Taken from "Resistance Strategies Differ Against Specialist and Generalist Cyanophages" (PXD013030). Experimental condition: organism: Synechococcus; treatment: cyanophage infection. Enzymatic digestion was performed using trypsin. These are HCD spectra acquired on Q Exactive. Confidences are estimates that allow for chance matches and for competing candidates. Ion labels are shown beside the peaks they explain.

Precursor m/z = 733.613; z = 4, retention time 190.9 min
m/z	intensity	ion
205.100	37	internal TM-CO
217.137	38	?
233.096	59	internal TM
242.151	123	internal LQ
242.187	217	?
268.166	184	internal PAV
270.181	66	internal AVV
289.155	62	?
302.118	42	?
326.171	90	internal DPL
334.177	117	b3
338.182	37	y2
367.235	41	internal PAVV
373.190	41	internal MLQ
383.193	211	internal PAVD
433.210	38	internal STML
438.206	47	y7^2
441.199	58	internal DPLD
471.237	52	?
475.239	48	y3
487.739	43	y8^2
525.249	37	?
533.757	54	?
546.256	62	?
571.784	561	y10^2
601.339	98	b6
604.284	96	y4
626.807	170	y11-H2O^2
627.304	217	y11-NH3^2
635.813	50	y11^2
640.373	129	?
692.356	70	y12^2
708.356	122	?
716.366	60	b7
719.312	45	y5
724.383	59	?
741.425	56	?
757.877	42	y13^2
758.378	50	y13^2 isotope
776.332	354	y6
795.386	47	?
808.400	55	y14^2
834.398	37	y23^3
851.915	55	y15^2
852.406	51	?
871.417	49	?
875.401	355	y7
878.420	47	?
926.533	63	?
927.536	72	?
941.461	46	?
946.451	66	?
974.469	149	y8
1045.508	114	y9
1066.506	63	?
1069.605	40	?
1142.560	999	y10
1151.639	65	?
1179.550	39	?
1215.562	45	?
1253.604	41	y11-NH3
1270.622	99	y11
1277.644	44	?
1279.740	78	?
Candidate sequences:
* GIYPAVDPLDSTSTMLQPAVVGDEHYR (prob. 0.99)
Modified residues: none
Molecular formula: C129H199N33O43S
Matched intensity: 74%
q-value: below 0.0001
Neutral mass: 2930.423 Da